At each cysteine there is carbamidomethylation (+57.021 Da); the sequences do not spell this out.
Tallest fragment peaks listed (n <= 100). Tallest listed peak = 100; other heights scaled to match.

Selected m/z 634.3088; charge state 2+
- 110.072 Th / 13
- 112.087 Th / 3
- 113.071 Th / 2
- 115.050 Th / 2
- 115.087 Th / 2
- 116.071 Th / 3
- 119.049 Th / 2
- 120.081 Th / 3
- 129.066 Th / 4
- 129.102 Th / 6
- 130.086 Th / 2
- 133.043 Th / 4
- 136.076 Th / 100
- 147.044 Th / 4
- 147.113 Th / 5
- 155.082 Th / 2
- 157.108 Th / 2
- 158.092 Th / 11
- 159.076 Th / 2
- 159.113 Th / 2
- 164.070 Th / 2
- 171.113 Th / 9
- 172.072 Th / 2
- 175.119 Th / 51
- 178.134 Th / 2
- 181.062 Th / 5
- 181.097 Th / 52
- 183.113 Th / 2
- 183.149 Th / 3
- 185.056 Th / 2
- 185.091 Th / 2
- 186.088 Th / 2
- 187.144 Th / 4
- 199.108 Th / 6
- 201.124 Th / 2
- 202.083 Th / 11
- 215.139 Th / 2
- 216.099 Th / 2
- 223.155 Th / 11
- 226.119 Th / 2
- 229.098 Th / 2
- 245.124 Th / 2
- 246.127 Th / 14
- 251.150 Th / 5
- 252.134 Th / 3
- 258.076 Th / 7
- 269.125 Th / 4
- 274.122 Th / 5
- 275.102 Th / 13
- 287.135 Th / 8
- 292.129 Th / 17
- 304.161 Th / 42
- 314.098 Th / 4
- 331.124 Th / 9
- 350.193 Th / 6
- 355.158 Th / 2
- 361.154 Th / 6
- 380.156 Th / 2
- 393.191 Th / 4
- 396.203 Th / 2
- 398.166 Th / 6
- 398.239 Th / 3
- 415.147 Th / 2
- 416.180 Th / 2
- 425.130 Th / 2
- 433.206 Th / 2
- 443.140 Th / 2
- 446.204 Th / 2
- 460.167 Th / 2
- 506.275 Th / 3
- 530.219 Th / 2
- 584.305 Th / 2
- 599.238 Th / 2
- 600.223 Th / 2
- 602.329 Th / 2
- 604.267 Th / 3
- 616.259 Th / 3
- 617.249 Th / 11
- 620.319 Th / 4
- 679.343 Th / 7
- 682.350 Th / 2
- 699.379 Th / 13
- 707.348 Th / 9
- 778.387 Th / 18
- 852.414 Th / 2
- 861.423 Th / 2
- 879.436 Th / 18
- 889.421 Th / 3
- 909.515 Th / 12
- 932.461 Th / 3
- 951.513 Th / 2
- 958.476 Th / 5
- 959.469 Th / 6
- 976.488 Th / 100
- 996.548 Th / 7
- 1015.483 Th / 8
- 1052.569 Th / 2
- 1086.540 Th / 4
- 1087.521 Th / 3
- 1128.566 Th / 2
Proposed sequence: YQPTASNLMSR
Assignment confidence: 0.99
PTMs: none; Formula: C53H86N16O18S; Calculated monoisotopic mass: 1266.6027 Da; Precursor mass error: +0.3 ppm; Share of listed intensity explained: 59%; Cleavages seen: 8 of 10; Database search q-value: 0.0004; Order taken from the database: Y1-Q2, M9-S10
Peak identities: 976.488 [y9], 136.076 [immonium Y], 181.097 [internal PT-H2O], 175.119 [y1], 778.387 [y7], 879.436 [y8], 292.129 [b2], 275.102 [b2-NH3], 202.083 [internal SN], 158.092 [y1-NH3], 707.348 [y6], 171.113 [internal PT-CO], 199.108 [internal PT], 959.469 [y9-NH3], 958.476 [y9-H2O], 274.122 [b2-H2O], 393.191 [y3], 1086.540 [y10-H2O], 620.319 [y5], 112.087 [immonium R-NH3], 1087.521 [y10-NH3], 506.275 [y4], 584.305 [internal PTASNL], 226.119 [internal QP], 446.204 [internal SNLM], 861.423 [y8-H2O], 157.108 [y1-H2O], 245.124 [y2-NH3], 159.076 [internal AS]

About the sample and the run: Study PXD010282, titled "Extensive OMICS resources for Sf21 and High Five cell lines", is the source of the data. The study's record names Spodoptera frugiperda and Trichoplusia ni. Conditions of this sample: strain: Sf21; material: cells; extract: tryptic peptides, high pH reversed-phase prefractionated; method: MaxQuant Andromeda peak list, HCD FTMS. The proteins were cleaved with trypsin. Peaks come from MaxQuant's processed lists, in which most multiply charged fragments are given as 1+.